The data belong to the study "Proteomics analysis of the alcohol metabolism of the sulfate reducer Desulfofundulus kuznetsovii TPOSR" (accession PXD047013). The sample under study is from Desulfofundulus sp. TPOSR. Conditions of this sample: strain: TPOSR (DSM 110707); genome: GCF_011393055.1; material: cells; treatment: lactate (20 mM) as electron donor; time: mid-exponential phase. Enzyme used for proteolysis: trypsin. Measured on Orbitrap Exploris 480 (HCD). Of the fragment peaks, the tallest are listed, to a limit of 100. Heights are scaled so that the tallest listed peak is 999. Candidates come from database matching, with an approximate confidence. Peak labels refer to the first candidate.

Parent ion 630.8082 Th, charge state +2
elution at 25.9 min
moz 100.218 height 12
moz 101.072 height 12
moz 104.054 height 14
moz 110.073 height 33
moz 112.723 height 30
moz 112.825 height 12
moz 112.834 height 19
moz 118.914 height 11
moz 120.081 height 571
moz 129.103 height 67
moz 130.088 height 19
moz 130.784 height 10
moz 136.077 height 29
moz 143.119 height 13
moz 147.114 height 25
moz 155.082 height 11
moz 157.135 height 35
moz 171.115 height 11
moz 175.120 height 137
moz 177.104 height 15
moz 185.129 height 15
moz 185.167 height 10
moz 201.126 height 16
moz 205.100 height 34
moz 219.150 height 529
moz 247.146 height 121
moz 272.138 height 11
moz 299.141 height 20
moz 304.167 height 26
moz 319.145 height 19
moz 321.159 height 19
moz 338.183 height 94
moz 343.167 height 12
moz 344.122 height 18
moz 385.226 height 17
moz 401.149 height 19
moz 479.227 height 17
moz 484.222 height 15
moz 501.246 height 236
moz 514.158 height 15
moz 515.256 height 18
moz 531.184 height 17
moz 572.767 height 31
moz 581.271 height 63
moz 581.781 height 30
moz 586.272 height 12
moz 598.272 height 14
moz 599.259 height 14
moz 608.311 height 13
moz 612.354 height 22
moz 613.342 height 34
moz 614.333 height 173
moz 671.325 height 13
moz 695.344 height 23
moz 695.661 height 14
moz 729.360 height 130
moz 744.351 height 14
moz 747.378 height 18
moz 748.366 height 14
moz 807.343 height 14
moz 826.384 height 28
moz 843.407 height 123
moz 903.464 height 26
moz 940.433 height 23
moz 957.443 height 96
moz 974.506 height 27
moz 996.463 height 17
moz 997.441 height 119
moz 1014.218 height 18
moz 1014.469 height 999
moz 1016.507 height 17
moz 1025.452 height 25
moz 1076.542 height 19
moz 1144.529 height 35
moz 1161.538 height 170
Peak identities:
175.120: y1
338.183: y2
501.246: y3
614.333: y4
729.360: y5
843.407: y6
957.443: y7
479.227: y7++
1014.469: y8
1161.538: y9
581.271: y9++
247.146: b2
304.167: b3
321.159: y2-NH3
484.222: y3-NH3
826.384: y6-NH3
996.463: y8-H2O
997.441: y8-NH3
219.150: a2
177.104: int FG-CO
205.100: int FG
344.122: int NND
120.081: immonium F
136.077: immonium Y
First choice: VFGNNDIYYR - 99%
Formula: C58H81N15O17
Intensity explained: 79%
From protein: Uncharacterized protein (SAMN02745219_00279, A0A1M6B2R5)
Location: 112-121
Observed mass: 1259.602 Da